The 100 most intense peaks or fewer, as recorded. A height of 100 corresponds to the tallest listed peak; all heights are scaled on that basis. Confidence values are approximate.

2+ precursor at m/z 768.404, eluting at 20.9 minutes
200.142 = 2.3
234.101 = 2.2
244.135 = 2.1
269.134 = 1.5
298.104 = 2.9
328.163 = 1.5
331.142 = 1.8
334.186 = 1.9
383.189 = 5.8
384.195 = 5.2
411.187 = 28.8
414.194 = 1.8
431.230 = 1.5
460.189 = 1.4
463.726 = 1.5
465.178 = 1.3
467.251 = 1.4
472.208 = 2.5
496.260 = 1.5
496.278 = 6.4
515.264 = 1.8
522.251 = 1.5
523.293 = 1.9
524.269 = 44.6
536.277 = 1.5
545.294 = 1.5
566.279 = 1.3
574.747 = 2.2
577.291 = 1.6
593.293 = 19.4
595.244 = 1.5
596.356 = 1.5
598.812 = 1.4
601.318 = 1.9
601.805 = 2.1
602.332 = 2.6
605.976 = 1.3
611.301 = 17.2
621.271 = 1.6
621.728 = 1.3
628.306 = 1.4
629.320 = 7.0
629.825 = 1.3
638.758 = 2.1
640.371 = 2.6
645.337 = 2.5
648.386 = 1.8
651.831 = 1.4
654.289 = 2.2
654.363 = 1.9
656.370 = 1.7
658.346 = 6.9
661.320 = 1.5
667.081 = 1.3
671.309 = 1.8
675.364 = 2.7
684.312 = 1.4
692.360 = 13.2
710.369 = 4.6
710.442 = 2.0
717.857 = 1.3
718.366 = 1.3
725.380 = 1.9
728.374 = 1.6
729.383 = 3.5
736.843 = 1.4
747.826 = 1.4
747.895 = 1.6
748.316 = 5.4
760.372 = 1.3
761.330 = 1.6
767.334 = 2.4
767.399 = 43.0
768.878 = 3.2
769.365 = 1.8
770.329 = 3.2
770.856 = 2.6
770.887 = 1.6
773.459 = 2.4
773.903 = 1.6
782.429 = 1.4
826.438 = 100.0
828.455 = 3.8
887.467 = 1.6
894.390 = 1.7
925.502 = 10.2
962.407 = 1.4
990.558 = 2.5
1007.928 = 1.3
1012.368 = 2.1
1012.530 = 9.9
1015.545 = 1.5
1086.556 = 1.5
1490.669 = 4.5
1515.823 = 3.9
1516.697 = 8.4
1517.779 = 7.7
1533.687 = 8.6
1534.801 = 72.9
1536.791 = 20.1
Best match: [-17.0265]-QEGLLSVPAGPETVR
ID confidence: firm, 99%
Modified residues: cyclisation to pyroglutamate on the N-terminus | Chemical formula: C67H110N18O23 | Calculated monoisotopic mass: 1534.7991 Da | Matched intensity: 45% | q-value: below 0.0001 | Order not fixed by the main ion series: Q1-G3, P11-R15
Peak labels:
ion	m/z
b3	298.104
a4	383.189
b4	411.187
b5	524.269
b6-H2O	593.293
y5	601.318
b6	611.301
y6	658.346
b7-H2O	692.360
b7	710.369
y7	729.383
y8	826.438
y9	925.502
y10	1012.530

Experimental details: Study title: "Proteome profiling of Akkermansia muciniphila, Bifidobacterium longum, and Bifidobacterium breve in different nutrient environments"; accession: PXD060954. Species sampled: Akkermansia muciniphila ATCC BAA-835. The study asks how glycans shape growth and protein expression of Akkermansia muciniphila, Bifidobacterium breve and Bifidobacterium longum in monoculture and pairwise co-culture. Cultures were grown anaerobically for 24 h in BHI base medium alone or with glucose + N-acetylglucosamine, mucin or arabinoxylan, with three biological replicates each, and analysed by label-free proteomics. Conditions of this sample: strain: ATCC BAA-835; treatment: monoculture; medium: BHI base medium; material: cell pellet; time: 24 h. For digestion, trypsin was used. Measured on timsTOF Pro.